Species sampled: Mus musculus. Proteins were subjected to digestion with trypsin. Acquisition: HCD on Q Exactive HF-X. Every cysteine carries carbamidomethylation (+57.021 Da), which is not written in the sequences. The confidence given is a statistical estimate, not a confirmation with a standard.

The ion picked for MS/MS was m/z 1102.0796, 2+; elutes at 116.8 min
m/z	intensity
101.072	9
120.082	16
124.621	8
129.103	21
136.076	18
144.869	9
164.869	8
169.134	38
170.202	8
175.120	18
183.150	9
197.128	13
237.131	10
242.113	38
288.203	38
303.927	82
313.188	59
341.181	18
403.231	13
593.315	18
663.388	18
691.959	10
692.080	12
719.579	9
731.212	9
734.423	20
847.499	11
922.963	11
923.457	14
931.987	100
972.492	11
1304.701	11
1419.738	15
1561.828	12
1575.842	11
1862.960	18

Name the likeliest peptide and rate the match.
SGPVPGFQEDTLQLAFIDLR [99%]

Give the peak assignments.
101.07 [Q immonium]; 120.08 [F immonium]; 169.13 [internal-PV-CO]; 175.12 [y1]; 197.13 [internal-PV]; 242.11 [b3]; 288.20 [y2]; 313.19 [a4]; 341.18 [b4]; 403.23 [y3]; 663.39 [y5]; 734.42 [y6]; 847.50 [y7]; 922.96 [y16-H2O(2+)]; 923.46 [y16-NH3(2+)]; 931.99 [y16(2+)]; 1304.70 [y11]; 1561.83 [y13]; 1862.96 [y16]

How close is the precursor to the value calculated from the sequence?
Compared with the calculated m/z (1102.0733), the error amounts to +5.7 ppm.